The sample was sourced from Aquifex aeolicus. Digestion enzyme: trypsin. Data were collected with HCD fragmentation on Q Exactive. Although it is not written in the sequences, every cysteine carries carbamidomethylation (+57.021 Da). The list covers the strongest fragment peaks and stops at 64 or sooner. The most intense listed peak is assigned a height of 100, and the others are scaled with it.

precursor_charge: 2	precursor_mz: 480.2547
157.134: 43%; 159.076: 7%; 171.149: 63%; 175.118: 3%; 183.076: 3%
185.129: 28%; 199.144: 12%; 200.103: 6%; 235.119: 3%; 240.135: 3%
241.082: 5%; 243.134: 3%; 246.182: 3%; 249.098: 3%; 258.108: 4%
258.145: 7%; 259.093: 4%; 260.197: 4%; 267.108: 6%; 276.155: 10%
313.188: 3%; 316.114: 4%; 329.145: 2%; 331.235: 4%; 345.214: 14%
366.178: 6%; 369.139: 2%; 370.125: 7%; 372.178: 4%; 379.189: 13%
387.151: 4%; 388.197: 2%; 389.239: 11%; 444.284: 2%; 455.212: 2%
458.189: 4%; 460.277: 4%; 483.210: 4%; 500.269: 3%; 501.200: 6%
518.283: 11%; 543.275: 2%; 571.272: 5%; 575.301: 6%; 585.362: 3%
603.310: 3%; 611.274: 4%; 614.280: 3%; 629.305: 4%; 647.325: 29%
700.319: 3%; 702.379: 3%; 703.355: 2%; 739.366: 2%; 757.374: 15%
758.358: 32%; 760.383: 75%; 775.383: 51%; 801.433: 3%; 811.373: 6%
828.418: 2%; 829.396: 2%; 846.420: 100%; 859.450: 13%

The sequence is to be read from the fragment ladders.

Neutral precursor mass: 958.495 Da, from m/z 480.2547 at charge 2+.

Stepping through the y ions from the C-terminus, beginning from water plus a proton (19.018):
y2 276.155: +257.137 = possibly E + K, or R + T
y3 389.239: +113.084 = L/I
y4 518.283: +129.044 = E
y5 647.325: +129.042 = E
y6 775.383: +128.058 = Q
y7 846.420: +71.037 = A
From the last y ion to the whole peptide (MH+): 113.08 = L/I

b series from the N-terminal end, starting value H+ (1.007):
b2 185.129: +184.122 = possibly A + L/I
b3 313.188: +128.059 = Q
b5 571.272: +258.084 = possibly E + E
From the last b ion up to MH+ less water: 370.22 = a gap of unknown composition

What the steps support is LAQEEL(257.137 Da); they leave the rest open. Leu and Ile weigh the same, so both are written L.

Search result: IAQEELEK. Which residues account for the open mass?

257.137 = EK (calculated 257.138)
Total: 958.497 Da calculated, 958.495 Da from the precursor.

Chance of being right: 99%
What each peak is: a2 (157.134) | b2 (185.129) | internal AQ (200.103) | internal EE-H2O (241.082) | internal EL (243.134) | internal QE (258.108) | y2-H2O (258.145) | internal EE (259.093) | y2 (276.155) | b3 (313.188) | internal AQE (329.145) | internal QEE-H2O (369.139) | internal EEL (372.178) | y6-H2O++ (379.189) | internal QEE (387.151) | y6++ (388.197) | y3 (389.239) | internal AQEE (458.189) | y4-H2O (500.269) | y4 (518.283) | a5 (543.275) | b5 (571.272) | y5 (647.325) | y6-H2O (757.374) | y6-NH3 (758.358) | y6 (775.383) | y7-H2O (828.418) | y7-NH3 (829.396) | y7 (846.420)